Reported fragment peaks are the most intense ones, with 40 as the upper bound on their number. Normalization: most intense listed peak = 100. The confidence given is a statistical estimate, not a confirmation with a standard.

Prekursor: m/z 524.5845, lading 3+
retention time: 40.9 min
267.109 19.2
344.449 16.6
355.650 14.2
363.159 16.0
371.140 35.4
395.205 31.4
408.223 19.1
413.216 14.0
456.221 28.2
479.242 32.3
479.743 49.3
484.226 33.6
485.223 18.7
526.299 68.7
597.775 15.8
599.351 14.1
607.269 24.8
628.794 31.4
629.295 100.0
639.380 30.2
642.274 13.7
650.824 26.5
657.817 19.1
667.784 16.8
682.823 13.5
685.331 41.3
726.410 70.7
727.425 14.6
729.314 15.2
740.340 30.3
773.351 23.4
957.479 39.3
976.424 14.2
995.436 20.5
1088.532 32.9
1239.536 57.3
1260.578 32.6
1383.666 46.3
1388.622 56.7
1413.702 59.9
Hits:
  AMLAN(-17.03)MAC(+57.02)SLIEHK | fair
Measured neutral mass: 1570.732 Da
Peaks accounted for: 413.216 (y3), 526.299 (y4), 639.380 (y5), 726.410 (y6), 957.479 (y8), 479.242 (y8++), 1088.532 (y9), 628.794 (y11++), 685.331 (y12++), 484.226 (b5), 395.205 (y3-H2O), 1239.536 (y11-NH3), 371.140 (internal-AN(-17.03)MA)

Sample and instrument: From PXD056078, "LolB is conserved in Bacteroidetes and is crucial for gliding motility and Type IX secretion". Material from Flavobacterium johnsoniae was analysed. Proteins were digested with trypsin. Instrument = timsTOF Pro.